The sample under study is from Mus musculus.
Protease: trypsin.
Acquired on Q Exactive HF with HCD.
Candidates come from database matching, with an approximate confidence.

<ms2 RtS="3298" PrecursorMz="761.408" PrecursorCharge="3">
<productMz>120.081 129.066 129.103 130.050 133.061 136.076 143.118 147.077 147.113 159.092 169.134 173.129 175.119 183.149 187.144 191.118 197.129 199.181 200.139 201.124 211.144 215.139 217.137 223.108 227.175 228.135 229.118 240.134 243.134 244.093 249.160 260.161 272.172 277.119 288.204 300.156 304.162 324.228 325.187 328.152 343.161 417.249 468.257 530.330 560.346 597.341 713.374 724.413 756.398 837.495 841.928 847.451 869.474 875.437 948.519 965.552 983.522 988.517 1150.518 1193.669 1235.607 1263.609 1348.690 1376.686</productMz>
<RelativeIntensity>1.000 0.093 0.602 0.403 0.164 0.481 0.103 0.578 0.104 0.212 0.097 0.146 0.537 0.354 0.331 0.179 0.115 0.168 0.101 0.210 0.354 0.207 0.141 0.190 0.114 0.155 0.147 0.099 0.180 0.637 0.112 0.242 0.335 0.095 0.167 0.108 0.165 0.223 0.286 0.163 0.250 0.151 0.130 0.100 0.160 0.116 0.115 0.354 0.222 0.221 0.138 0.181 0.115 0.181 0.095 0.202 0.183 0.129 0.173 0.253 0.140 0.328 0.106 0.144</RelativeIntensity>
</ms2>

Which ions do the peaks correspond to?
136.076 (imm. Y), 175.119 (y1), 244.093 (b2), 304.162 (y2), 343.161 (b3), 417.249 (y3), 530.330 (y4), 724.413 (y6), 837.495 (y7), 948.519 (y8-NH3), 965.552 (y8)

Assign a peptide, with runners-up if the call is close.
DQVLKEYLDNVQLGHILER (confidence 99%)